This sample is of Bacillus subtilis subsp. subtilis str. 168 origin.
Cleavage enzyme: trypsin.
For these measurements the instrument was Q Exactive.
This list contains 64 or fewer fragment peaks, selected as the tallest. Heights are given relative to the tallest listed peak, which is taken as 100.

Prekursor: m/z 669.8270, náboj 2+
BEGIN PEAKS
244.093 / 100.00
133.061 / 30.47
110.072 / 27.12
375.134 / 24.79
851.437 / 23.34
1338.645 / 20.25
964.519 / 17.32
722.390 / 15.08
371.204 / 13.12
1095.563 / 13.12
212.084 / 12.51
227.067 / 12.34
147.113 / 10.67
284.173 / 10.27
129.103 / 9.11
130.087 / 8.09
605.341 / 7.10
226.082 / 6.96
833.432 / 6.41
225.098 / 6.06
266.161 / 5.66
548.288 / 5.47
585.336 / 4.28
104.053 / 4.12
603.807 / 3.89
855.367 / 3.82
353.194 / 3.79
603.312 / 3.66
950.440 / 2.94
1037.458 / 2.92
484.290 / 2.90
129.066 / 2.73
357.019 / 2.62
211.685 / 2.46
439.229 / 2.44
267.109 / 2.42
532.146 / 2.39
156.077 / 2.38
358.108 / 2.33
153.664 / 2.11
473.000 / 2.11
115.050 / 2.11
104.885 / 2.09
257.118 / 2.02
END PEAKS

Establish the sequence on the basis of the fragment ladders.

With a charge of 2+, the precursor at m/z 669.8270 amounts to 1337.639 Da as a neutral molecule.

y series, read from the C-terminus, beginning at water plus a proton (19.018):
y1 147.113: +128.095 = K
y2 284.173: +137.060 = H
y3 371.204: +87.031 = S
y4 484.290: +113.086 = L/I
y5 585.336: +101.046 = T
y6 722.390: +137.054 = H
y7 851.437: +129.047 = E
y8 964.519: +113.082 = L/I
y9 1095.563: +131.044 = M
MH+ minus the last y ion: 243.08 = tentatively D + Q, or E + N, or G + W, order unknown

b series (read from the N-terminus; start 1.007, a proton):
b2 244.093: +243.086 = tentatively D + Q, or E + N, or G + W, order unknown
b3 375.134: +131.041 = M
b(n) 855.367: +480.233 = a gap, not read here

That gives <gap 243.086>MLEHTLSHK; these steps do not settle the rest. L is written for L/I.

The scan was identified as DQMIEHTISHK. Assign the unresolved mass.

DQ weighs 243.086, for the gap of 243.086.
Total: 1337.640 Da calculated, 1337.639 Da from the precursor.

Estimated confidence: firm
Assigned peaks:
immonium M 104.053
immonium H 110.072
y1-H2O 129.103
y1-NH3 130.087
y1 147.113
int. SH 225.098
b2-H2O 226.082
b2-NH3 227.067
b2 244.093
y2-H2O 266.161
int. EH 267.109
y2 284.173
y3-H2O 353.194
b3-NH3 358.108
y3 371.204
b3 375.134
int. HTIS 439.229
y4 484.290
y9++ 548.288
y5 585.336
y10-H2O++ 603.312
y6 722.390
y7-H2O 833.432
y7 851.437
b7 855.367
b8-H2O 950.440
y8 964.519
y9 1095.563
precursor 1338.645